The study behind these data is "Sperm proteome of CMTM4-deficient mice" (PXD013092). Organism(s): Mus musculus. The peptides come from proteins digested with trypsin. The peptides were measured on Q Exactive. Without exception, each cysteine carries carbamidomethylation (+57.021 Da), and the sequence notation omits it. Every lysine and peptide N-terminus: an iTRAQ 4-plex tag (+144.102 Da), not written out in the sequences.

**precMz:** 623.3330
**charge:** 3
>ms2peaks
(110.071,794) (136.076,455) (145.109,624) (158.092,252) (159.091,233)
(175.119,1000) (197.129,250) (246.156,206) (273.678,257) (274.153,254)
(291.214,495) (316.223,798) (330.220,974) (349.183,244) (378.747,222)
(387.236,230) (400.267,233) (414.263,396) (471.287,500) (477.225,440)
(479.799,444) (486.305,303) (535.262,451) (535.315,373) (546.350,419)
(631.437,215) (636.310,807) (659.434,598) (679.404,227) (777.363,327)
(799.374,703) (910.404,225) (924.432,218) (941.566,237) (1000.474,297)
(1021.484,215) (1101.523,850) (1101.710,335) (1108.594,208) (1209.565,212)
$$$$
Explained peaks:
136.076	Y immonium
145.109	intact tag
158.092	y1-NH3
159.091	W immonium
175.119	y1
246.156	a1
273.678	b2 2+
274.153	b1
330.220	b3 2+
349.183	y3
378.747	b4 2+
414.263	b5 2+
471.287	b6 2+
535.262	y4
535.315	b7 2+
546.350	b2
631.437	a3
636.310	y5
659.434	b3
799.374	y6
910.404	y7-NH3
941.566	b6
1209.565	y10
Sequence: EKLPANQYTWSSR
Match probability: 0.99
Mass error: -3.2 ppm
Backbone bonds with an ion: 11 of 12
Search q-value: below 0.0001
Protein match: Tripeptidyl-peptidase 2 (Tpp2, Q64514)
Protein positions: 400-412
Residues the ladder does not order: none